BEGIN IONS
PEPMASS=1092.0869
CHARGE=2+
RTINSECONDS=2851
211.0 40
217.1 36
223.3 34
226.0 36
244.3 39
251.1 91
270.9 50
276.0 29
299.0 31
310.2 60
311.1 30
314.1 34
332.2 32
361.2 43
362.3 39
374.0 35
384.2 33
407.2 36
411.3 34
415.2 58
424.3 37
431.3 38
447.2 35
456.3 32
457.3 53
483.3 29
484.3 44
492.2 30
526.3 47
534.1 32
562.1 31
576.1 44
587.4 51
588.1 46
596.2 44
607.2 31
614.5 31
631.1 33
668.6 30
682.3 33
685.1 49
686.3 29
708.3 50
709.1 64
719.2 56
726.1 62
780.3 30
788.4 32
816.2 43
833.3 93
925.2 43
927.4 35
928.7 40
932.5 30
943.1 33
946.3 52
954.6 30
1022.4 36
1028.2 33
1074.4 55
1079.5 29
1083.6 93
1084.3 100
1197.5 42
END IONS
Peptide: HLQFTVPAGQSIAFVGPTGAGK [very likely]
Mass error: +2.6 ppm
Cleavages seen: 6 of 21
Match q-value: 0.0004
Taxon: Bacillus subtilis
Stretches of unproven order: H1-L2, Q3-F4, T5-Q10, S11-A13, F14-V15, G16-T18, G19-K22
Peaks accounted for: y(4)+ (332.2), y(7)+ (587.4), y(9)+ (833.3), b(2)+ (251.1), b(4)+ (526.3), b(10)+ (1079.5), y(4)-H2O+ (314.1), b(3)-H2O+ (361.2), b(6)-H2O+ (708.3)

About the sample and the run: The sample was taken from Bacillus subtilis subsp. subtilis NCIB 3610 = ATCC 6051 = DSM 10. Sample details: strain: NCIB 3610; material: pellicle biofilm cells; time: 32 h. Protease for the digest: trypsin. Fragmentation mode: HCD. Low-resolution MS/MS; allow 0.5 m/z on fragment masses.